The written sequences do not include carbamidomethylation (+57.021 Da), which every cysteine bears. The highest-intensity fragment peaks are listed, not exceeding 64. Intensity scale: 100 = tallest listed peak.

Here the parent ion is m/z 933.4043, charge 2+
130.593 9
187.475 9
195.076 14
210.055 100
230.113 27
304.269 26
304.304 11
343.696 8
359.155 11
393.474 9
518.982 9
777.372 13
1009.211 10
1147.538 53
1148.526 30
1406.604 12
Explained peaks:
y8	777.372
y15	1406.604
b2 +TQ	230.113
b3 +E	359.155
Proposed peptide: TQETSGDPGSETGNSPSSK
Conf.: 90%
Elemental formula: C72H116N22O36
Theoretical neutral mass: 1864.7923 Da
Error: +1.0 ppm
Bonds covered: 4 of 18
Organism: Toxoplasma gondii

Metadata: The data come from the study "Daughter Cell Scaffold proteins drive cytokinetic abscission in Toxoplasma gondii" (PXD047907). Organism: Toxoplasma gondii GT1. Sample details: material: tachyzoites. The protease here was trypsin. For these measurements the instrument was Q Exactive.